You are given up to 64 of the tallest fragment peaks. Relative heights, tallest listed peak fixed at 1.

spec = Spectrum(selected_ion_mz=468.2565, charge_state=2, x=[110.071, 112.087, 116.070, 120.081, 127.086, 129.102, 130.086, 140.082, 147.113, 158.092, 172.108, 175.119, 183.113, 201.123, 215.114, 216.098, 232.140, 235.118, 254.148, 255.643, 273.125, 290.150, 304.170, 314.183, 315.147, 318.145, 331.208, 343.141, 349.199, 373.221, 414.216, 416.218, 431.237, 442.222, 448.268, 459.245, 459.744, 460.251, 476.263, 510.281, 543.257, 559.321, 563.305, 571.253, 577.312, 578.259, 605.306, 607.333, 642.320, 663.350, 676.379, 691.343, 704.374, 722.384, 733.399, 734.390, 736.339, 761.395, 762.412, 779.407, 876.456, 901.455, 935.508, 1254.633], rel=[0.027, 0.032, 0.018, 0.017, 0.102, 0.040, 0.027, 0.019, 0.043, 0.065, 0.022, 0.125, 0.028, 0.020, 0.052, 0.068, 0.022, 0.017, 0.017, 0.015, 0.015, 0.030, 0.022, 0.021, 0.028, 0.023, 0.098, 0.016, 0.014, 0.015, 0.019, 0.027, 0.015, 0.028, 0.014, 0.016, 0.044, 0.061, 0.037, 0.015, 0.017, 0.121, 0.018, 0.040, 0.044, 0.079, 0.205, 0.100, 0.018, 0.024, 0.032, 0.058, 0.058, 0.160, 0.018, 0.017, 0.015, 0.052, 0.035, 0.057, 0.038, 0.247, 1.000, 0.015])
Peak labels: {"immonium R-NH3": 112.087, "y1-NH3": 158.092, "y1": 175.119, "y2-NH3": 215.114, "y2": 232.140, "y3-NH3": 314.183, "y3": 331.208, "a2": 349.199, "a3": 448.268, "precursor-NH3++": 459.744, "y4": 460.251, "b3": 476.263, "y5": 559.321, "a4": 577.312, "b4": 605.306, "a5": 676.379, "b5": 704.374, "y6": 722.384, "a6": 733.399, "b6": 761.395, "precursor": 935.508}
Match: (+57.02)-RYVEVGR (60%)

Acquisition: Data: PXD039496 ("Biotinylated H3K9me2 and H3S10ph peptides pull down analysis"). Taxonomy: Mus musculus. The sample: strain: EGFP-SSC cell line; material: spermatogonial stem cell lysate; time: 48 h differentiation co-culture; extract: biotin-streptavidin peptide pull-down, on-bead digest. Digestion protease: trypsin. Instrument used: Orbitrap Fusion Lumos. Fragments with a clear isotope pattern were recalculated as singly charged ions.